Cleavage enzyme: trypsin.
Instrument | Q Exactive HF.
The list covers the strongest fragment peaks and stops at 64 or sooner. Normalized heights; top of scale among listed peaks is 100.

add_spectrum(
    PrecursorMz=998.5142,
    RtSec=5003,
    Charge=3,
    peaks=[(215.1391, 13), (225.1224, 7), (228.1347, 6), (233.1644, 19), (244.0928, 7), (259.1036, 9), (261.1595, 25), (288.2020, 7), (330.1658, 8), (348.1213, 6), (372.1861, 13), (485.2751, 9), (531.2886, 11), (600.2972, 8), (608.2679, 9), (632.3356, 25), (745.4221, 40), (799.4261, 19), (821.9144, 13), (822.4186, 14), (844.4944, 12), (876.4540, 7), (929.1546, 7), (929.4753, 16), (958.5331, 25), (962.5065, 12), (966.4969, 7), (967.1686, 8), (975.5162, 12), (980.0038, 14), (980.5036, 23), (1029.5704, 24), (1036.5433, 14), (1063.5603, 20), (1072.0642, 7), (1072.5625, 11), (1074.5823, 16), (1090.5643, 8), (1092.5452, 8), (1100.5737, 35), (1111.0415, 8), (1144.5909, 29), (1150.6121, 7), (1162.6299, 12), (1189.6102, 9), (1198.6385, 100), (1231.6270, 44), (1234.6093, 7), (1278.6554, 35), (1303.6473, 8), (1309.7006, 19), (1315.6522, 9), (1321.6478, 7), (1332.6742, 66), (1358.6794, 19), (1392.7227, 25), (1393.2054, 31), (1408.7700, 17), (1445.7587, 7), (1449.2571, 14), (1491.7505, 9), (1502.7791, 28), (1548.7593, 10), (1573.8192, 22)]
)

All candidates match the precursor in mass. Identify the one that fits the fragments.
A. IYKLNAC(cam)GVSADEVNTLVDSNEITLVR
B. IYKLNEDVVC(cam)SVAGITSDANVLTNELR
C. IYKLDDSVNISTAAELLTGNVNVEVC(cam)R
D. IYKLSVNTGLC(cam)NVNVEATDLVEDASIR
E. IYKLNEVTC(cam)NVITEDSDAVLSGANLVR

B
Totals of matched b and y ions: 1 for A, 20 for B, 3 for C, 2 for D and 0 for E.

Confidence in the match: 0.99
Fragment annotation: {"1332.6742": "y12", "1231.6270": "y11", "745.4221": "y6", "1144.5909": "y10", "1502.7791": "y14", "958.5331": "y8", "632.3356": "y5", "1029.5704": "y9", "1573.8192": "y15", "1074.5823": "b9", "822.4186": "b15-H2O^2", "215.1391": "IT internal", "975.5162": "b8", "844.4944": "y7", "531.2886": "y4", "1548.7593": "b14", "1315.6522": "y12-NH3", "1491.7505": "b13", "485.2751": "KLNE internal", "1303.6473": "b11-H2O", "1321.6478": "b11", "288.2020": "y2", "1234.6093": "b10", "876.4540": "b7", "1445.7587": "y13", "244.0928": "NE internal", "228.1347": "LN internal"}